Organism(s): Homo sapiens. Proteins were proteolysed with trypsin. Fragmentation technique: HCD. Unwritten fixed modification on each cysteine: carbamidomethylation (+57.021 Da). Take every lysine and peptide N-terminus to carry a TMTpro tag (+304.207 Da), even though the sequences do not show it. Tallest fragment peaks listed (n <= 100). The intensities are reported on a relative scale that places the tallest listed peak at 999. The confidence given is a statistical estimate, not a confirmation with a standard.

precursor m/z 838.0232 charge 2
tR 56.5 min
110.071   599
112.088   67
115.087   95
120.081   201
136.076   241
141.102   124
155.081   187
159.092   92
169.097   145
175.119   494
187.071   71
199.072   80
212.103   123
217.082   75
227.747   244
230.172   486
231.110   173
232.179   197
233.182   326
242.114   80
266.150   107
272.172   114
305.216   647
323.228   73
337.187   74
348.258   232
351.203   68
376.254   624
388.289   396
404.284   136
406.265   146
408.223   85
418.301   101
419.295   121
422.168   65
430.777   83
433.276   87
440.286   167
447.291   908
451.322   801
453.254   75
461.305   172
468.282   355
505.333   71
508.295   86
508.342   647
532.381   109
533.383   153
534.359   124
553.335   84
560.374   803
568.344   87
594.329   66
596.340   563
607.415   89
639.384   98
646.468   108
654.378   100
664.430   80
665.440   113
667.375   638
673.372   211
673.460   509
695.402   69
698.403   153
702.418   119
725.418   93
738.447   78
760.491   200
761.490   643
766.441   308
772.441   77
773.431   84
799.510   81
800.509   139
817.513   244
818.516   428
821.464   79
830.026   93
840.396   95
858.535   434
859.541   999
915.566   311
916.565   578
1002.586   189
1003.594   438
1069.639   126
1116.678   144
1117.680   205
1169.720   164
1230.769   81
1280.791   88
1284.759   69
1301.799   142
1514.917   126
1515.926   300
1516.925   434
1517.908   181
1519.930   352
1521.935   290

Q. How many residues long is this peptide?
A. 12 residues in total.

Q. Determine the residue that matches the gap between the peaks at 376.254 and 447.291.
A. Gap: 71.037 | Match: alanine (A) | Residue mass: 71.037

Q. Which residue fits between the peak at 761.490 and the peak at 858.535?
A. Here the gap is 97.045, a match for proline (P) with its residue mass of 97.053.

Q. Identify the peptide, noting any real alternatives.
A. AALLSGPPGVGK
Confidence in the match: 99%

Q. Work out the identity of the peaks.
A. 447.291 (b(2)), 560.374 (b(3)), 451.322 (y(1)), 305.216 (intact tag), 508.342 (y(2)), 761.490 (y(5)), 376.254 (b(1)), 673.460 (b(4)), 858.535 (y(6)), 915.566 (y(7)), 817.513 (b(6)), 348.258 (a(1)), 760.491 (b(5)), 1002.586 (y(8)), 419.295 (a(2)), 532.381 (a(3)), 607.415 (y(3)), 408.223 (int PPGVG), 799.510 (b(6)-H2O), 242.114 (int SGP), 664.430 (y(4)), 351.203 (int PPGV)

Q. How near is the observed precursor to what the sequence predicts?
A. The deviation from the calculated m/z of 838.0235 is -0.4 ppm.

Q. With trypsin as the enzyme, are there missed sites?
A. It has none.

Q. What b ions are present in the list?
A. b1, b2, b3, b4, b5 and b6.

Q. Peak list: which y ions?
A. y1, y2, y3, y4, y5, y6, y7 and y8.